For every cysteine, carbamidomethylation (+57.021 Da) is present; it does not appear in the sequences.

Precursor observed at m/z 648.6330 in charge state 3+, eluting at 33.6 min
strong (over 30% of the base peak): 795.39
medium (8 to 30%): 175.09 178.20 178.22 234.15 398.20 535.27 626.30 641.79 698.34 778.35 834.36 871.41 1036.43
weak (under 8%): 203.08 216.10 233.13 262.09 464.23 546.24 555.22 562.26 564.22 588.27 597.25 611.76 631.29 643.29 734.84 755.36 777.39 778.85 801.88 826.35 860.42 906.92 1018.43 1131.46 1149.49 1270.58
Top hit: MATNQKDCSLPYATESK
Posterior probability: 99%
Modified residues: only the fixed ones; Molecular formula: C80H130N22O30S2; Calculated monoisotopic mass: 1942.8765 Da; Precursor mass error: +0.4 ppm; Bonds covered: 10 of 16; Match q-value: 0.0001; From protein: Fibulin-1 (FBLN1, F6PLV7); Position in protein: 43-59; Measured neutral mass: 1942.877 Da; Order not shown by the fragments: T3-Q5, D7-S9, T14-E15, S16-K17
Fragment matches: a2 = 175.09 | b2 = 203.08 | TN internal = 216.10 | y2 = 234.15 | y7^2+ = 398.20 | y4 = 464.23 | y5 = 535.27 | b5 = 546.24 | y6 = 698.34 | y7-H2O = 777.39 | y7-NH3 = 778.35 | y7 = 795.39 | y15^2+ = 871.41 | y16^2+ = 906.92 | b9-H2O = 1018.43 | b9 = 1036.43 | b10 = 1149.49 | y11 = 1270.58

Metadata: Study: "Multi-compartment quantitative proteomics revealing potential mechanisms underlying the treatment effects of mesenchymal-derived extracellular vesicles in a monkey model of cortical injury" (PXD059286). The biological material was derived from Macaca mulatta. Aged female rhesus monkeys received a cortical injury to the hand area of primary motor cortex and were given intravenous vehicle (PBS) or mesenchymal stromal cell-derived extracellular vesicles; brain tissue, CSF and plasma proteomes were profiled over time. These runs are depleted plasma collected 14 days after injury, before the second infusion, from six monkeys. Sample conditions: material: depleted plasma; health: cortical injury of primary motor cortex; time: 14 days after injury (before second infusion). Digestion: trypsin. Precursors were fragmented using HCD; instrument: Orbitrap Fusion Lumos.